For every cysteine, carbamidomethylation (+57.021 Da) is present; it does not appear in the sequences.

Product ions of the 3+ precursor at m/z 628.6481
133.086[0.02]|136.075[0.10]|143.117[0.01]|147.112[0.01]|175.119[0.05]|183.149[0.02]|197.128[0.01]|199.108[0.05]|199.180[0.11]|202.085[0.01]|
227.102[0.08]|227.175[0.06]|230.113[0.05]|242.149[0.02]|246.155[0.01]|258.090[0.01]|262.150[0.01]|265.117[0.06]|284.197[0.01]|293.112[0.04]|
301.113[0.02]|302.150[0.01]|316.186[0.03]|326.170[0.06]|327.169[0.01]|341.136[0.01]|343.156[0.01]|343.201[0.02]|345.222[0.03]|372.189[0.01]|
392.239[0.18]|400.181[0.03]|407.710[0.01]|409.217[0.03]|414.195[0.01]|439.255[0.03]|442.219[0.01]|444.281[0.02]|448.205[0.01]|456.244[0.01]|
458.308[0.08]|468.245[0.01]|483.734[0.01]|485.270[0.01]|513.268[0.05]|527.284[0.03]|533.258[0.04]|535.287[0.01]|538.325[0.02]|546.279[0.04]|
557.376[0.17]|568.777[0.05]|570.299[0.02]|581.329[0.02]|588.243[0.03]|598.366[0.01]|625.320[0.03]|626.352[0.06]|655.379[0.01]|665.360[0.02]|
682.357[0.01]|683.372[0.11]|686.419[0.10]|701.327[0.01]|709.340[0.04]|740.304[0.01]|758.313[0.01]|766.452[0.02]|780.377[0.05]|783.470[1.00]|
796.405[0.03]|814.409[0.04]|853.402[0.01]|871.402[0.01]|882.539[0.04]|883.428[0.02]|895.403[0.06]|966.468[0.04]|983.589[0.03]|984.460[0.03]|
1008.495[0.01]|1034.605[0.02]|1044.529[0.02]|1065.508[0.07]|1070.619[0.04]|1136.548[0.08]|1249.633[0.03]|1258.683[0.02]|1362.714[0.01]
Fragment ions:
mz,ion
175.119,y1+
262.150,y2+
409.217,y3+
546.279,y4+
709.340,y5+
780.377,y6+
895.403,y7+
448.205,y7++
1008.495,y8+
1065.508,y9+
533.258,y9++
1136.548,y10+
568.777,y10++
1249.633,y11+
625.320,y11++
1362.714,y12+
293.112,b2+
265.117,a2+
242.149,int. LAG
136.075,imm(Y)
Peptide matches:
  YETQLLAGLDAYHFSR [secure, 99%]
Mods: none
Monoisotopic mass: 1882.9214 Da
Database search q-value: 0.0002
Protein match: Uncharacterized protein (PBR_0667, D8DZR0)
Organism: Segatella baroniae
Order not fixed by the main ion series: Y1-E2, T3-Q4

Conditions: Source species: Segatella baroniae B14. Recorded for this sample: strain: B14; material: cells; medium: M2-B. Digest: trypsin. Fragmentation: HCD; instrument: Q Exactive HF.